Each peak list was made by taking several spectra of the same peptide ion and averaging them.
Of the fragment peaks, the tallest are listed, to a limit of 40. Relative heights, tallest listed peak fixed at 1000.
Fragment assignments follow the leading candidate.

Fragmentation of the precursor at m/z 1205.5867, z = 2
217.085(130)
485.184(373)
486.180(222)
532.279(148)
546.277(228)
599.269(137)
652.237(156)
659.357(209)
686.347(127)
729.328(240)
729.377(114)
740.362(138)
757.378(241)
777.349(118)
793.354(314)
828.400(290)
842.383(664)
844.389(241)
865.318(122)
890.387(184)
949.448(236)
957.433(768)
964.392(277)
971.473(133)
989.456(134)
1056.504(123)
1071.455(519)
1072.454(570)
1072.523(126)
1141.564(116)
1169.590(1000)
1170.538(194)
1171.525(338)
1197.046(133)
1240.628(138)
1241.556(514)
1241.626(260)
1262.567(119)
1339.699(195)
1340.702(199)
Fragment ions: 485.18 [y4]; 842.38 [y7]; 1071.46 [y9]; 1241.56 [y11]; 729.33 [b7]; 828.40 [b8]; 957.43 [b9]; 1169.59 [b11]; 1240.63 [b12]; 1339.70 [b13]; 1197.05 [parent-NH3++]; 486.18 [y4 M+1]; 1072.45 [y9 M+1]; 1340.70 [b13 M+1]
Candidates, best first: {"VALQSDDVELVAVNDPFISTDY": "90%"}
Calculated mass: 2409.1588 Da
Explained intensity: 56%
Backbone bonds with an ion: 8 of 21
Protein match: Glyceraldehyde-3-phosphate dehydrogenase 3, cytosolic (GAPC3, Q43247)

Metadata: Species: Zea mays. The fragmentation method was CID.